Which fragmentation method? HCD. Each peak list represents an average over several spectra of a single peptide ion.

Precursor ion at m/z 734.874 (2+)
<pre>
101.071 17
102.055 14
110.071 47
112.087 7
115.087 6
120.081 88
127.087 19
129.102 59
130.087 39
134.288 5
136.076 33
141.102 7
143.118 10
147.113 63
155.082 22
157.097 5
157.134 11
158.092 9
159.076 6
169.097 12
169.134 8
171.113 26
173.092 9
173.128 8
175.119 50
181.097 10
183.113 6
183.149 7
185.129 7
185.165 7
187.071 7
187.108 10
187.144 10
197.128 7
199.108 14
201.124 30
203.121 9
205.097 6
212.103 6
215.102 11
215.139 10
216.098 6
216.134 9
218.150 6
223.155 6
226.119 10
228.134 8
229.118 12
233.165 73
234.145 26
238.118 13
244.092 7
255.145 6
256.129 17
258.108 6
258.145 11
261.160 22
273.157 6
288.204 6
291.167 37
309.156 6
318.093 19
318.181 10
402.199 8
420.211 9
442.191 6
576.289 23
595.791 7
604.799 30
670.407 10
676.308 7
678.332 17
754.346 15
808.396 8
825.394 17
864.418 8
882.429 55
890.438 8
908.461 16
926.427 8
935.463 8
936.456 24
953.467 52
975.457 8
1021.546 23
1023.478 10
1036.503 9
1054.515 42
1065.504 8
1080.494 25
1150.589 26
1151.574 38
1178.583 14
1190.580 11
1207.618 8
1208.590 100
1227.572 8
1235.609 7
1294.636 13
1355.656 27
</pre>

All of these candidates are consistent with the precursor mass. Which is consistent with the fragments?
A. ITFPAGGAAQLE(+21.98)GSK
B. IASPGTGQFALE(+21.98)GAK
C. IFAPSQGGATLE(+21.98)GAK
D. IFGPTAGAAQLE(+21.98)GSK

Candidate D: IFGPTAGAAQLE(+21.98)GSK. In terms of matched b and y ions, the counts are 12 for A, 5 for B, 9 for C and 17 for D.

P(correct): 0.99
Peak labels:
101.07 → Imm-Q
120.08 → Imm-F
127.09 → internal GP-CO
129.10 → y1-H2O
130.09 → y1-NH3
147.11 → y1
155.08 → internal GP
171.11 → internal PT-CO
173.09 → internal TA
181.10 → internal PT-H2O
199.11 → internal PT
205.10 → internal FG
216.13 → y2-H2O
233.17 → a2
234.15 → y2
238.12 → internal GPT-H2O
256.13 → internal GPT
261.16 → b2
273.16 → y3-H2O
291.17 → y3
318.18 → b3
442.19 → y4
576.29 → y12++
595.79 → y13-H2O++
604.80 → y13++
678.33 → y14++
864.42 → y9-H2O
882.43 → y9
935.46 → y10-H2O
953.47 → y10
1036.50 → y11-H2O
1054.52 → y11
1150.59 → a12
1151.57 → y12
1178.58 → b12
1190.58 → y13-H2O
1207.62 → a13
1208.59 → y13
1235.61 → b13
1355.66 → y14